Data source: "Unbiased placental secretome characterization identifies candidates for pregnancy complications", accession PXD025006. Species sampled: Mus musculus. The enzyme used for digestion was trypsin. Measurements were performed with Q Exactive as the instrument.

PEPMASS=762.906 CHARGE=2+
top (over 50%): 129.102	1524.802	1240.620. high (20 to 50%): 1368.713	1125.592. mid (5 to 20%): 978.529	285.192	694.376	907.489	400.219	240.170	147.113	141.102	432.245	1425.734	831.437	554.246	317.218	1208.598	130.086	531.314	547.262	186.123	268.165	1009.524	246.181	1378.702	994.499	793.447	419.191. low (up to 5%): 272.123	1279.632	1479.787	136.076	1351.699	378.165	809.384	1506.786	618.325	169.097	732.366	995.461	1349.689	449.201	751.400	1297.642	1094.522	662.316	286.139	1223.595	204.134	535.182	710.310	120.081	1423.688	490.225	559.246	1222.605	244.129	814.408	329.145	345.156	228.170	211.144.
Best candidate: VK[Carbamidomethyl]DFANVYVDAVK
Match probability: 0.60
Competing matches: [Carbamidomethyl]-VKDFANVYVDAVK 0.10
Same sequence; the site is what is uncertain.
Precursor neutral mass: 1523.797 Da
Fragment assignments under the best match:
147.113 y1
246.181 y2
317.218 y3
432.245 y4
531.314 y5
694.376 y6
793.447 y7
907.489 y8
978.529 y9
1125.592 y10
1240.620 y11
1425.734 y12
285.192 b2
400.219 b3
618.325 b5
732.366 b6
831.437 b7
994.499 b8
1208.598 b10
1279.632 b11
1378.702 b12
129.102 y1-H2O
130.086 y1-NH3
228.170 y2-H2O
1222.605 y11-H2O
1223.595 y11-NH3
268.165 b2-NH3
814.408 b7-NH3
1524.802 parent
286.139 internal VDA
378.165 internal YVD
449.201 internal YVDA
120.081 Imm-F
136.076 Imm-Y